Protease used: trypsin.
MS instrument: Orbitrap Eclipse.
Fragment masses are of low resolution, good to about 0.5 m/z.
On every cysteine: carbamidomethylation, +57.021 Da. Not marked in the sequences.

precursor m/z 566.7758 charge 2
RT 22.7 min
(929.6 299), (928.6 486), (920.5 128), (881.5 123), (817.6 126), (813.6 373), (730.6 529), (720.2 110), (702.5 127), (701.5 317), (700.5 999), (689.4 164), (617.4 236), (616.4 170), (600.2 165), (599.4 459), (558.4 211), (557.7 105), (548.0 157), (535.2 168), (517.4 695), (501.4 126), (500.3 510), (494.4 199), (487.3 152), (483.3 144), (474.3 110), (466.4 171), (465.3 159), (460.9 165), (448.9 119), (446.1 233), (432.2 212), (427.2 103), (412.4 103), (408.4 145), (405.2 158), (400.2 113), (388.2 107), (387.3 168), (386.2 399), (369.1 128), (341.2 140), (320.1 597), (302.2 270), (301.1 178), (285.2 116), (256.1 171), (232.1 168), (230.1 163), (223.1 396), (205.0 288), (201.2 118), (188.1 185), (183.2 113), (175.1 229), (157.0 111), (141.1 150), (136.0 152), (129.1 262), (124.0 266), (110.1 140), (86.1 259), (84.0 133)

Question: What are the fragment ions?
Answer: y1 175.1, y2 232.1, y4 386.2, y5 500.3, y6 599.4, y7 700.5, y8 813.6, y9 928.6, b2 205.0, b3 320.1, b3-H2O 302.2, a4 405.2, parent-H2O++ 557.7, imm. L/I 86.1, y5 13C 501.4, y7 13C 701.5, y9 13C 929.6

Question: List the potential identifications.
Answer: GM[Oxidation]DLTVNPGGR (99%)

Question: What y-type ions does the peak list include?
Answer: y1, y2, y4, y5, y6, y7, y8 and y9.